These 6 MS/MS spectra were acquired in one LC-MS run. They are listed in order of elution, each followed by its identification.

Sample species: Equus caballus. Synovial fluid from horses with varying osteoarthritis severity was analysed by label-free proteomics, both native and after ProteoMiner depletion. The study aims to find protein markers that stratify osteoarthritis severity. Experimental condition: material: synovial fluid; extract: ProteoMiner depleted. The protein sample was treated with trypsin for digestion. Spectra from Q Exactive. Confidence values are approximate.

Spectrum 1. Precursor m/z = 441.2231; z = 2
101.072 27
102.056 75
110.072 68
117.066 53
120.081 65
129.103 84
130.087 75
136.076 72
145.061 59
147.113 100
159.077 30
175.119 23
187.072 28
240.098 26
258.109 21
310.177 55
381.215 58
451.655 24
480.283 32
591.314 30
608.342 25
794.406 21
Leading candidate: SGEQVAYK 99%
Formula: C38H60N10O14 | Calculated mass: 880.4290 Da
Peak assignments: 147.113 [y1], 310.177 [y2], 381.215 [y3], 480.283 [y4], 608.342 [y5], 794.406 [y7], 145.061 [b2], 129.103 [y1-H2O], 130.087 [y1-NH3], 591.314 [y5-NH3], 117.066 [a2], 159.077 [internal-GE-CO], 187.072 [internal-GE], 240.098 [internal-EQ-H2O], 258.109 [internal-EQ], 101.072 [Q immonium], 102.056 [E immonium], 136.076 [Y immonium]

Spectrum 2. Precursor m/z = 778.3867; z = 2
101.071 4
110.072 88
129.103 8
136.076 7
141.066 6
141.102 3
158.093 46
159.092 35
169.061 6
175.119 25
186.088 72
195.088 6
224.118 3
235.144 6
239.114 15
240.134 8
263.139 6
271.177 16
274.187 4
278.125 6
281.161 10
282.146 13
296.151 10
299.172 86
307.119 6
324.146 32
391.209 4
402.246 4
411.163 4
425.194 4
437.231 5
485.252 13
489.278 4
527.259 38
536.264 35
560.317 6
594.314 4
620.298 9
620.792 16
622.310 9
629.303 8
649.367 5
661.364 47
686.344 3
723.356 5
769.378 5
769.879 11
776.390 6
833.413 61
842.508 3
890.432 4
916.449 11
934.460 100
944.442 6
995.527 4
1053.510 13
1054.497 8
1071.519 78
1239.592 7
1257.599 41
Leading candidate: NALWHTGDTASQVR 99%
Formula: C66H102N22O22 | Calculated mass: 1554.7539 Da
Peak assignments: 175.119 [y1], 274.187 [y2], 402.246 [y3], 489.278 [y4], 560.317 [y5], 661.364 [y6], 776.390 [y7], 833.413 [y8], 934.460 [y9], 1071.519 [y10], 536.264 [y10^2], 1257.599 [y11], 629.303 [y11^2], 186.088 [b2], 299.172 [b3], 485.252 [b4], 622.310 [b5], 723.356 [b6], 916.449 [y9-H2O], 1053.510 [y10-H2O], 1054.497 [y10-NH3], 527.259 [y10-H2O^2], 1239.592 [y11-H2O], 620.298 [y11-H2O^2], 620.792 [y11-NH3^2], 169.061 [b2-NH3], 281.161 [b3-H2O], 282.146 [b3-NH3], 158.093 [a2], 271.177 [a3], 594.314 [a5], 769.378 [p-H2O^2], 769.879 [p-NH3^2], 239.114 [internal-HT], 296.151 [internal-WH-CO], 324.146 [internal-WH], 411.163 [internal-HTGD], 425.194 [internal-WHT], 437.231 [internal-LWH], 101.071 [Q immonium], 110.072 [H immonium], 159.092 [W immonium]

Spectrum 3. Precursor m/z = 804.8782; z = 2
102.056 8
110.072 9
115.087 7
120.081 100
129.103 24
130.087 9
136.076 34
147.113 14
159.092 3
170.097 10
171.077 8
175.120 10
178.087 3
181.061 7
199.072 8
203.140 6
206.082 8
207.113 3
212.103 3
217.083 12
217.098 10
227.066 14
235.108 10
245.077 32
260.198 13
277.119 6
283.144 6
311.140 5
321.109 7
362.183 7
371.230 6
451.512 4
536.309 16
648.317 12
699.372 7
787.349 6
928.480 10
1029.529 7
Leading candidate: EDFSTTGTAYFEIK 99%
Formula: C73H105N15O26 | Calculated mass: 1607.7355 Da
Peak assignments: 147.113 [y1], 260.198 [y2], 536.309 [y4], 699.372 [y5], 928.480 [y8], 1029.529 [y9], 245.077 [b2], 129.103 [y1-H2O], 130.087 [y1-NH3], 371.230 [y3-H2O], 227.066 [b2-H2O], 102.056 [a1], 217.083 [a2], 207.113 [internal-FS-CO], 217.098 [internal-FS-H2O], 235.108 [internal-FS], 277.119 [internal-FE], 283.144 [internal-YF-CO], 311.140 [internal-YF], 120.081 [F immonium], 136.076 [Y immonium]

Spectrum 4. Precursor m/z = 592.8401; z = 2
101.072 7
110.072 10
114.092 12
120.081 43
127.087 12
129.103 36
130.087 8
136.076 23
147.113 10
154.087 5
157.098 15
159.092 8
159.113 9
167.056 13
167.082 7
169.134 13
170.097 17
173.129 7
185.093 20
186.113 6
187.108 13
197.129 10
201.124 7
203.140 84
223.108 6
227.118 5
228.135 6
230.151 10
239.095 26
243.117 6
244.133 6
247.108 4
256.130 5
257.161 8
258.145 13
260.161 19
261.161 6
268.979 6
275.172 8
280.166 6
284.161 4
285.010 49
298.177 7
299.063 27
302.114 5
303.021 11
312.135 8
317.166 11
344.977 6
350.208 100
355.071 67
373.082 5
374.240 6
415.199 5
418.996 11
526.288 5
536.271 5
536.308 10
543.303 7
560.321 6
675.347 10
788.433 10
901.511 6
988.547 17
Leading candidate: VPSILDWVQK 90%
Formula: C56H89N13O15 | Calculated mass: 1183.6601 Da
Peak assignments: 147.113 [y1], 275.172 [y2], 374.240 [y3], 560.321 [y4], 675.347 [y5], 788.433 [y6], 901.511 [y7], 988.547 [y8], 543.303 [y9^2], 197.129 [b2], 284.161 [b3], 129.103 [y1-H2O], 130.087 [y1-NH3], 257.161 [y2-H2O], 258.145 [y2-NH3], 169.134 [a2], 101.072 [Q immonium], 159.092 [W immonium]

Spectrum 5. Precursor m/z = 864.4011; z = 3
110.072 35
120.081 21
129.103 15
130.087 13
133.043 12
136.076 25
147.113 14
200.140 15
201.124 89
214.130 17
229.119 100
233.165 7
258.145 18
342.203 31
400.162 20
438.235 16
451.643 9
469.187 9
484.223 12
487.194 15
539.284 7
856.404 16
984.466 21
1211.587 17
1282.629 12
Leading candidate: DLLFSDDTEC[Carbamidomethyl]LANLQDTTTYQK 90%
Formula: C110H171N27O43S | Calculated mass: 2590.1745 Da
Peak assignments: 147.113 [y1], 438.235 [y3], 539.284 [y4], 856.404 [y7], 984.466 [y8], 1211.587 [y10], 1282.629 [y11], 229.119 [b2], 342.203 [b3], 129.103 [y1-H2O], 130.087 [y1-NH3], 258.145 [y2-NH3], 484.223 [y8-NH3^2], 201.124 [a2], 120.081 [F immonium], 133.043 [C(cam) immonium], 136.076 [Y immonium]

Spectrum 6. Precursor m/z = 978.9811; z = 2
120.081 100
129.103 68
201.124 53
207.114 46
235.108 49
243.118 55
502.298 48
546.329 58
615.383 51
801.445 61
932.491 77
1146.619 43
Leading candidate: FSLSC[Carbamidomethyl]SETLMGELGNIAK 90%
Formula: C83H137N21O29S2 | Calculated mass: 1955.9332 Da
Peak assignments: 502.298 [y5], 615.383 [y6], 801.445 [y8], 932.491 [y9], 1146.619 [y11], 235.108 [b2], 129.103 [y1-H2O], 201.124 [y2-NH3], 207.114 [a2], 120.081 [F immonium]